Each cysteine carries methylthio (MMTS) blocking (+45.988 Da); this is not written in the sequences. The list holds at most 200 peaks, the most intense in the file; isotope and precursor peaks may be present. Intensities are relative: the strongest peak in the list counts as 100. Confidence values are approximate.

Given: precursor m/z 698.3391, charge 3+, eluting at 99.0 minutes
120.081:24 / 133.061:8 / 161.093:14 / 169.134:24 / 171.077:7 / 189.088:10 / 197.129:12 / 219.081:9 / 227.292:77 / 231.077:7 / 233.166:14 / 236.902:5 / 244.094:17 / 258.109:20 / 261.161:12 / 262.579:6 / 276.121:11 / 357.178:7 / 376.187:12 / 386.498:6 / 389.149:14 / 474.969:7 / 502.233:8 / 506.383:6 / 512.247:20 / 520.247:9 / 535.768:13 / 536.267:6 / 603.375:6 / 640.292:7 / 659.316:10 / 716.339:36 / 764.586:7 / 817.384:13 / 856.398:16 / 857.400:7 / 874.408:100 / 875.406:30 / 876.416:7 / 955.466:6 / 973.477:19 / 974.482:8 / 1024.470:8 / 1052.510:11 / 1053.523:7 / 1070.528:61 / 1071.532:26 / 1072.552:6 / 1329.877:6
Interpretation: TSSMIFLDQPVGTGFSYSR, 99%
Calculated monoisotopic mass: 2091.9935 Da
Error: +0.9 ppm
Explained intensity: 78%
Backbone bonds with an ion: 10 of 18
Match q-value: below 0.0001
Precursor neutral mass: 2091.995 Da
Stretches of unproven order: T1-S2, M4-I5, F6-Q9, S16-R19
Peak identities: 120.08 immonium F, 161.09 a2, 169.13 PV-CO internal, 171.08 b2-H2O, 189.09 b2, 197.13 PV internal, 219.08 SM internal, 233.17 IF-CO internal, 244.09 DQ internal, 258.11 b3-H2O, 261.16 IF internal, 276.12 b3, 357.18 LDQ internal, 376.19 FLD internal, 389.15 b4-H2O, 502.23 b5-H2O, 512.25 y4, 520.25 b5, 535.77 y10²⁺, 536.27 y10²⁺ 13C, 659.32 y5, 716.34 y6, 817.38 y7, 856.40 y8-H2O, 857.40 y8-H2O 13C, 874.41 y8, 875.41 y8 13C, 876.42 y8 13C2, 955.47 y9-H2O, 973.48 y9, 974.48 y9 13C, 1052.51 y10-H2O, 1070.53 y10, 1071.53 y10 13C

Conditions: The sample analysed here came from Arabidopsis thaliana. The sample: strain: Col-0; material: seedlings, 7-day-old; extract: streptavidin pull-down of biotinylated proteins, on-bead trypsin digest. The peptides come from proteins digested with trypsin. Acquired on Orbitrap Exploris 480 with HCD.